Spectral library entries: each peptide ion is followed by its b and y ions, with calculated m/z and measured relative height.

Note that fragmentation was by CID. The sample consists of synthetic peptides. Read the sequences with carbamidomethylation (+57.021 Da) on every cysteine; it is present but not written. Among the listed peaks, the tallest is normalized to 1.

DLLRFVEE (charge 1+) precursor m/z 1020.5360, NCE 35
342.202 <0.01> b3
376.171 <0.01> y3
498.303 <0.08> b4
523.240 <0.01> y4
645.372 <0.04> b5
679.341 <0.04> y5
744.440 <0.06> b6
792.425 <0.05> y6
873.483 <0.47> b7
905.509 <1.00> y7

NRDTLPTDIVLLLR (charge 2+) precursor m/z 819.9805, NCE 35
271.151 <0.08> b2
288.203 <0.05> y2
386.178 <0.10> b3
401.287 <0.05> y3
421.279 <0.04> y7++
457.222 <0.09> b8++
487.226 <0.05> b4
513.764 <0.12> b9++
514.371 <0.05> y4
520.329 <0.05> y9++
563.299 <0.09> b10++
600.310 <0.11> b5
613.440 <0.12> y5
619.841 <0.08> b11++
676.383 <0.13> b12++
684.909 <0.23> y12++
697.363 <0.05> b6
726.524 <1.00> y6
762.959 <0.22> y13++
798.410 <0.41> b7
841.551 <0.07> y7
913.437 <0.81> b8
942.598 <0.04> y8
1026.521 <0.19> b9
1039.651 <0.59> y9
1125.590 <0.14> b10
1152.735 <0.13> y10
1238.674 <0.07> b11
1253.783 <0.25> y11
1351.758 <0.15> b12
1368.810 <0.20> y12
1464.842 <0.19> b13

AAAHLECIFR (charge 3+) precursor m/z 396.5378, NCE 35
143.081 <0.08> b2
161.597 <0.01> y2++
175.119 <0.06> y1
176.092 <0.01> b4++
214.119 <0.01> b3
218.139 <0.04> y3++
232.634 <0.01> b5++
297.156 <0.19> b6++
298.155 <0.20> y4++
322.187 <0.54> y2
351.178 <0.08> b4
377.171 <0.36> b7++
433.713 <0.10> b8++
435.271 <0.35> y3
464.262 <0.10> b5
487.747 <0.17> y7++
507.247 <0.02> b9++
523.266 <1.00> y8++
558.785 <0.57> y9++
593.304 <0.11> b6
595.302 <0.29> y4
724.345 <0.03> y5
753.335 <0.09> b7
837.429 <0.03> y6
866.419 <0.01> b8

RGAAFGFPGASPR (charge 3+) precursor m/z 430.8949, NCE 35
136.589 <0.01> y2++
143.087 <0.01> b3++
175.119 <0.01> y1
180.106 <0.01> y3++
244.135 <0.01> y5++
252.140 <0.01> b5++
272.172 <0.01> y2
280.651 <0.01> b6++
285.167 <0.01> b3
292.661 <1.00> y6++
354.185 <0.24> b7++
356.204 <0.01> b4
359.204 <0.02> y3
366.195 <0.02> y7++
394.706 <0.01> y8++
402.711 <0.08> b8++
431.222 <0.01> b9++
466.741 <0.03> b10++
468.240 <0.01> y9++
487.262 <0.07> y5
503.272 <0.01> b5
510.257 <0.01> b11++
539.277 <0.01> y11++
558.783 <0.01> b12++
560.294 <0.10> b6
584.315 <0.23> y6
707.362 <0.39> b7
731.383 <0.01> y7
788.405 <0.01> y8
804.415 <0.01> b8
861.437 <0.01> b9

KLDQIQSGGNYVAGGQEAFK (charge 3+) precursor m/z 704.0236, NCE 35
242.186 <0.01> b2
243.140 <0.01> b4++
294.181 <0.03> y2
311.663 <0.01> y5++
340.174 <0.01> y6++
357.213 <0.02> b3
363.711 <0.01> b6++
365.218 <0.02> y3
368.685 <0.01> y7++
404.203 <0.05> y8++
407.227 <0.01> b7++
435.738 <0.01> b8++
453.738 <0.06> y9++
464.248 <0.01> b9++
485.272 <0.02> b4
494.261 <0.02> y4
521.270 <0.03> b10++
535.269 <0.02> y10++
592.291 <0.01> y11++
598.356 <0.10> b5
602.801 <0.31> b11++
620.801 <0.06> y12++
622.320 <0.03> y5
649.312 <0.02> y13++
652.336 <0.83> b12++
679.341 <0.28> y6
687.854 <0.31> b13++
692.828 <0.06> y14++
716.365 <0.04> b14++
726.414 <0.05> b6
736.362 <0.62> y7
744.876 <0.02> b15++
756.857 <0.03> y15++
807.400 <1.00> y8
813.400 <0.04> y16++
813.446 <0.04> b7
870.468 <0.01> b8
877.429 <0.01> y17++
906.468 <0.21> y9
908.945 <0.09> b18++
927.489 <0.01> b9
934.942 <0.02> y18++
1041.532 <0.03> b10
1069.531 <0.02> y10
1183.574 <0.01> y11
1204.596 <0.06> b11
1240.596 <0.01> y12
1297.617 <0.01> y13
1303.664 <0.02> b12
1374.701 <0.01> b13
1384.649 <0.01> y14
1488.744 <0.01> b15

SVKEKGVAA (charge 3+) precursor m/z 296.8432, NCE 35
90.055 <0.02> y1
158.105 <0.01> b3++
161.092 <0.04> y2
187.108 <0.13> b2
222.626 <0.02> b4++
223.142 <0.01> y5++
260.160 <0.02> y3
286.674 <0.01> b5++
287.663 <1.00> y6++
315.184 <0.04> b6++
315.203 <0.04> b3
317.182 <0.01> y4
351.711 <0.08> y7++
364.719 <0.07> b7++
400.237 <0.98> b8++
401.245 <0.05> y8++

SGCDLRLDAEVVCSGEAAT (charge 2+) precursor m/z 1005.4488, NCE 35
391.182 <0.01> y4
420.118 <0.03> b4
448.204 <0.01> y5
533.202 <0.07> b5
535.236 <0.08> y6
559.251 <0.04> b10++
608.785 <0.04> b11++
658.319 <0.05> b12++
689.304 <0.10> b6
695.266 <0.20> y7
738.334 <0.07> b13++
739.351 <0.07> y14++
794.335 <0.22> y8
802.388 <0.14> b7
810.361 <0.08> b15++
853.407 <0.05> y16++
893.403 <0.21> y9
910.401 <0.53> b17++
917.415 <0.17> b8
933.422 <0.08> y17++
945.920 <1.00> b18++
988.452 <0.61> b9
1022.446 <0.03> y10
1093.483 <0.04> y11
1117.494 <0.23> b10
1208.510 <0.02> y12
1216.563 <0.52> b11
1315.631 <0.67> b12
1321.594 <0.02> y13
1475.662 <0.14> b13
1477.695 <0.04> y14
1562.694 <0.06> b14
1590.779 <0.02> y15
1619.715 <0.03> b15
1748.758 <0.05> b16
1819.795 <0.01> b17

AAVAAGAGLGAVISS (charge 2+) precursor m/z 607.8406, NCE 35
193.082 <0.11> y2
242.150 <0.12> b3
306.166 <0.10> y3
313.187 <0.13> b4
384.224 <0.14> b5
405.234 <0.11> y4
441.246 <0.12> b6
476.271 <0.34> y5
512.283 <1.00> b7
533.293 <0.31> y6
569.304 <0.29> b8
646.377 <0.06> y7
682.388 <0.20> b9
703.398 <0.77> y8
739.410 <0.16> b10
774.436 <0.29> y9
810.447 <0.26> b11
831.457 <0.28> y10
902.494 <0.36> y11
909.515 <0.25> b12
973.531 <0.17> y12
1022.599 <0.45> b13
1072.600 <0.01> y13
1109.631 <0.07> b14
1143.637 <0.01> y14

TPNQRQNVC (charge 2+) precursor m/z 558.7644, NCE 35
179.048 <0.48> y1
199.108 <0.08> b2
278.117 <0.15> y2
363.188 <0.05> b6++
392.160 <0.22> y3
402.693 <0.23> y6++
420.210 <0.06> b7++
459.714 <0.14> y7++
469.744 <0.99> b8++
508.241 <1.00> y8++
676.320 <0.06> y5
804.378 <0.07> y6
839.412 <0.50> b7
918.421 <0.08> y7
938.480 <0.72> b8

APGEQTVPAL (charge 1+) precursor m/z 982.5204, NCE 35
300.192 <0.01> y3
355.161 <0.03> b4
399.260 <0.01> y4
483.220 <0.08> b5
500.308 <0.01> y5
584.267 <0.05> b6
628.366 <0.01> y6
683.336 <1.00> b7
757.409 <0.01> y7
780.389 <0.01> b8
814.430 <0.01> y8
851.426 <0.07> b9
911.483 <0.01> y9

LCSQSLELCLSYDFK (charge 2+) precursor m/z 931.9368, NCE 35
274.122 <0.07> b2
294.181 <0.12> y2
361.154 <0.04> b3
409.208 <0.16> y3
466.713 <0.01> y7++
489.213 <0.07> b4
523.255 <0.01> y8++
572.271 <0.27> y4
576.245 <0.07> b5
644.318 <0.03> y10++
659.304 <0.62> y5
689.329 <0.12> b6
751.863 <0.05> y12++
772.388 <0.33> y6
795.379 <0.09> y13++
818.371 <0.46> b7
875.395 <0.11> y14++
931.455 <0.01> b8
932.418 <0.01> y7
1045.502 <0.79> y8
1091.486 <0.15> b9
1174.545 <1.00> y9
1204.570 <0.21> b10
1287.629 <0.38> y10
1291.602 <0.13> b11
1374.661 <0.51> y11
1454.665 <0.07> b12
1502.720 <0.12> y12
1569.692 <0.20> b13
1589.752 <0.48> y13
1716.761 <0.07> b14
1749.782 <0.01> y14

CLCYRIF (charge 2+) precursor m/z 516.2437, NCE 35
166.086 <0.06> y1
274.122 <0.27> b2
279.170 <0.07> y2
377.162 <0.17> b5++
379.686 <0.06> y5++
433.704 <0.74> b6++
434.153 <0.74> b3
435.271 <0.20> y3
436.228 <0.08> y6++
597.216 <0.03> b4
598.335 <0.38> y4
753.317 <0.19> b5
758.365 <1.00> y5
866.401 <0.19> b6
871.449 <0.03> y6

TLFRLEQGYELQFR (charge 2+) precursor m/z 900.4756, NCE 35
322.187 <0.07> y2
362.207 <0.02> b3
444.751 <0.03> b7++
450.246 <0.14> y3
473.261 <0.02> b8++
518.309 <0.26> b4
520.762 <0.02> y8++
563.330 <0.93> y4
585.283 <0.04> y9++
619.314 <0.07> b10++
631.393 <0.11> b5
675.856 <0.08> b11++
692.373 <0.20> y5
719.875 <0.09> y11++
739.886 <0.08> b12++
760.435 <0.90> b6
793.410 <0.19> y12++
813.420 <0.11> b13++
855.436 <0.29> y6
888.494 <0.29> b7
912.457 <0.56> y7
945.515 <0.14> b8
1040.516 <0.99> y8
1108.579 <0.27> b9
1169.559 <0.55> y9
1237.621 <1.00> b10
1282.643 <0.63> y10
1350.705 <0.28> b11
1438.744 <0.01> y11
1478.764 <0.29> b12
1625.832 <0.26> b13